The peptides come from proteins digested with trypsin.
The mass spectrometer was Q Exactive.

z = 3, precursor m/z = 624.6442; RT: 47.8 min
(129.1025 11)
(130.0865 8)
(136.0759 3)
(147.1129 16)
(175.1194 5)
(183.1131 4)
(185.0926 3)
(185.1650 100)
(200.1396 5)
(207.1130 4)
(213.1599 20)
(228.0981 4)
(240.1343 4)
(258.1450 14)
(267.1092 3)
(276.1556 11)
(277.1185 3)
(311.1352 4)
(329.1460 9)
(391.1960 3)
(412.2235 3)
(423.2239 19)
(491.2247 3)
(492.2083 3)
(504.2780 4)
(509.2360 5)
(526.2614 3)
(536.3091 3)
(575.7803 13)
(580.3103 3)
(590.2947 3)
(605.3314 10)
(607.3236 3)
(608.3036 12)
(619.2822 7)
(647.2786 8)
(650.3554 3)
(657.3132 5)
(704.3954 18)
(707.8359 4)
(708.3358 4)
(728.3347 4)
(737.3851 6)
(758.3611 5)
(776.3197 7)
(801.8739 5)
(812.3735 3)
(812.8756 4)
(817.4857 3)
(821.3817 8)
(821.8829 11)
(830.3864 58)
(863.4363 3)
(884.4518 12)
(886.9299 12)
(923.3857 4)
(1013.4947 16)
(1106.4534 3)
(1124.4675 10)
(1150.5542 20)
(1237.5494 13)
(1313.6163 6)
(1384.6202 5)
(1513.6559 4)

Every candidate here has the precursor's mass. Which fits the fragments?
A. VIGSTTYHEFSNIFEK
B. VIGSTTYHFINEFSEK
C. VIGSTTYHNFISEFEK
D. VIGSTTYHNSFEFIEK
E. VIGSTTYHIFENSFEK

The answer is A. b and y ion matches: 18 for A, 14 for B, 15 for C, 15 for D and 15 for E.

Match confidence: 99%
Identified fragments: 147.1129 is y1, 276.1556 is y2, 423.2239 is y3, 536.3091 is y4, 650.3554 is y5, 737.3851 is y6, 884.4518 is y7, 1013.4947 is y8, 1150.5542 is y9, 575.7803 is y9^2, 1313.6163 is y10, 657.3132 is y10^2, 707.8359 is y11^2, 758.3611 is y12^2, 801.8739 is y13^2, 830.3864 is y14^2, 886.9299 is y15^2, 213.1599 is b2, 129.1025 is y1-18, 130.0865 is y1-17, 258.1450 is y2-18, 821.3817 is y14-18^2, 185.1650 is a2, 267.1092 is internal-HE, 277.1185 is internal-EF, 136.0759 is imm(Y), 708.3358 is y11^2 13C, 821.8829 is y14-18^2 13C